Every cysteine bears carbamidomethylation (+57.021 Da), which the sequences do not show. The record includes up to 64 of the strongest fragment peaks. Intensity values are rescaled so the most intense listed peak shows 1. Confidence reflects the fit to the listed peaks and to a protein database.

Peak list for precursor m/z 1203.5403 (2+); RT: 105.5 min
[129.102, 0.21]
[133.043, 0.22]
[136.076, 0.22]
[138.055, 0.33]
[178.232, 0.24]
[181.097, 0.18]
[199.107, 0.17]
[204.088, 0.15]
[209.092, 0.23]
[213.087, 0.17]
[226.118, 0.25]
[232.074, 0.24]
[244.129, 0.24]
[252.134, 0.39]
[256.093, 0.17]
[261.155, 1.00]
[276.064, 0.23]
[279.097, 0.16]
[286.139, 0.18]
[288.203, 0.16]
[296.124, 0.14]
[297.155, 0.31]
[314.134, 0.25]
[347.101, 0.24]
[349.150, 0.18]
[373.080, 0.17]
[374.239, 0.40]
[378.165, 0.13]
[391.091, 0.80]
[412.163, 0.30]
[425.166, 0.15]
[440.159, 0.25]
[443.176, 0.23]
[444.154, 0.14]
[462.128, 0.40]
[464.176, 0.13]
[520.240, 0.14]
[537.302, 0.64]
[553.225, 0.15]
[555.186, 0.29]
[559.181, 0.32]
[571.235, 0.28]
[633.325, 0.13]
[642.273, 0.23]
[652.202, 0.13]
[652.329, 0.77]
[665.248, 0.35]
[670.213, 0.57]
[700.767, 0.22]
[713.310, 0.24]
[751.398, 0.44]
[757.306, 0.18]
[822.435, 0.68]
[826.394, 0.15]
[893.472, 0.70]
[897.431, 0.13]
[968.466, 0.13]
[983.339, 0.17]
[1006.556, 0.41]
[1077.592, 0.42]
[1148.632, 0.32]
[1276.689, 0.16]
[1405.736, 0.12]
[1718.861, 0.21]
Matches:
* EPACDDPDTEQAALAAVDYINK [99%]
Modified residues: only the fixed ones
Chemical formula: C101H156N26O40S
Theoretical neutral mass: 2405.0693 Da
Mass error: -1.3 ppm
Explained intensity: 72%
Cleavages seen: 13 of 21
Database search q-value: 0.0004
Protein's organism: Bos taurus
Order not shown by the fragments: E1-D6, P7-T9, N21-K22
Ions assigned:
- 129.10: y1-H2O
- 133.04: immonium C(cam)
- 136.08: immonium Y
- 199.11: a2
- 209.09: b2-H2O
- 213.09: internal DP
- 232.07: internal AC
- 244.13: y2-NH3
- 261.16: y2
- 276.06: internal CD
- 279.10: internal DY
- 286.14: internal AVD
- 296.12: internal PDT-H2O
- 314.13: internal PDT
- 347.10: internal ACD
- 374.24: y3
- 378.17: internal VDY
- 391.09: internal CDD
- 440.16: b4-H2O
- 443.18: internal PDTE
- 444.15: internal PACD
- 462.13: internal ACDD
- 537.30: y4
- 555.19: b5-H2O
- 559.18: internal PACDD
- 571.24: internal PDTEQ
- 642.27: internal PDTEQA
- 652.33: y5
- 670.21: b6-H2O
- 751.40: y6
- 822.44: y7
- 893.47: y8
- 983.34: b9-H2O
- 1006.56: y9
- 1077.59: y10
- 1148.63: y11
- 1276.69: y12
- 1405.74: y13
- 1718.86: y16

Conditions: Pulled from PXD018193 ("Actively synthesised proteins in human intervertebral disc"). Origin (species): Homo sapiens. Sample details: material: annulus fibrosus; treatment: ex vivo explant culture with heavy arginine and lysine in hypoxia (1% oxygen); time: 7 days; medium: arginine- and lysine-free alpha-MEM with 10% dialysed FBS, Arg6 and Lys4. The proteins had been digested by trypsin. Tandem mass spectra were obtained on Orbitrap Fusion Lumos by means of HCD fragmentation.